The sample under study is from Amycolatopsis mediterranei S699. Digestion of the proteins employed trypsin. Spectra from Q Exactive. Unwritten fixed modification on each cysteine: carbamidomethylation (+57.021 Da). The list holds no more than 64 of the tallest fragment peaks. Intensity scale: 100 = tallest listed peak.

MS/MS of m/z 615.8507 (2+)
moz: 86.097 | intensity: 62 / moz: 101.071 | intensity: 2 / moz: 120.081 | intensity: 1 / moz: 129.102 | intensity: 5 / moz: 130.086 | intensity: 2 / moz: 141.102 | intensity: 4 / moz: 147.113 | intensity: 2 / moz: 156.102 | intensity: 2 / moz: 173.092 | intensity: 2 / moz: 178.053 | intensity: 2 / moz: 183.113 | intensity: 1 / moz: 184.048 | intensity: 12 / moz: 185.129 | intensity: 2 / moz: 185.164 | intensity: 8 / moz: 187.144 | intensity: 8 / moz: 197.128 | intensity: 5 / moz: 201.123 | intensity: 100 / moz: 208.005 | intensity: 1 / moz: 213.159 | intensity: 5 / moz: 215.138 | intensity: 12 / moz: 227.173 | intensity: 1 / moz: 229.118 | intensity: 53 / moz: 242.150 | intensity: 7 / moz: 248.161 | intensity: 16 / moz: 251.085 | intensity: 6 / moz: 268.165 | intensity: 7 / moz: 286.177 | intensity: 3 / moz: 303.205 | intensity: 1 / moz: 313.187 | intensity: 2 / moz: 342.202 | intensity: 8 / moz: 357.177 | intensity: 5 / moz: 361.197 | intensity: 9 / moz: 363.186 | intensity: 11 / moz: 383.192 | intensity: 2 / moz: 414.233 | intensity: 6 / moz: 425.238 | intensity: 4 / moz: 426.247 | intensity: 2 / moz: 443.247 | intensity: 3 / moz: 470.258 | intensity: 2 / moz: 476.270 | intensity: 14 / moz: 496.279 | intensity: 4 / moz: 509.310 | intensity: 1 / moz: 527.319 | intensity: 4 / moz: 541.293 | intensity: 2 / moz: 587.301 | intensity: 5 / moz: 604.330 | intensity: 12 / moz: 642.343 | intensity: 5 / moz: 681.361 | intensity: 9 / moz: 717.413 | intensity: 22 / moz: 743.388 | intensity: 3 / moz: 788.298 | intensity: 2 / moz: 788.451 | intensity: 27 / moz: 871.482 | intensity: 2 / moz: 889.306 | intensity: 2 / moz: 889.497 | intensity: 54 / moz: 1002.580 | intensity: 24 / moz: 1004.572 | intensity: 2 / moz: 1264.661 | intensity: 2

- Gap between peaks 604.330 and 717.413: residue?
  The spacing comes out at 113.083. That corresponds to leucine or isoleucine (L/I), residue mass 113.084.

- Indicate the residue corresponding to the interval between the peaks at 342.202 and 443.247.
  The difference is 101.045, which corresponds to threonine (T), residue mass 101.048.

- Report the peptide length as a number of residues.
  A total of 11 residues.

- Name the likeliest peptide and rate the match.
  1. DIITALQLDTK - almost certain

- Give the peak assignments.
  y1 = 147.11, y2 = 248.16, y3 = 363.19, y4 = 476.27, y5 = 604.33, y6 = 717.41, y7 = 788.45, y8 = 889.50, y9 = 1002.58, b2 = 229.12, b3 = 342.20, b4 = 443.25, y1-18 = 129.10, y1-17 = 130.09, y5-17 = 587.30, y8-18 = 871.48, b4-18 = 425.24, b5-18 = 496.28, a2 = 201.12, internal TA = 173.09, internal AL = 185.13, internal IT-28 = 187.14, internal IT-18 = 197.13, internal IT = 215.14, internal LQ = 242.15, internal ITA-18 = 268.17, internal ITA = 286.18, internal ALQ = 313.19, internal QLD = 357.18, internal TALQ = 414.23, internal LQLD = 470.26, immonium L/I = 86.10, immonium Q = 101.07

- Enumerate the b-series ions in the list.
  b2, b3 and b4.

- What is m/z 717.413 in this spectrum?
  m/z 717.413 is labelled y6, which refers to the last 6 residues (LQLDTK), charge 1+.

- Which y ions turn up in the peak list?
  y1, y2, y3, y4, y5, y6, y7, y8 and y9.

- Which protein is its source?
  Polyribonucleotide nucleotidyltransferase (pnp, A0A9R0UBP2), residues 535 to 545.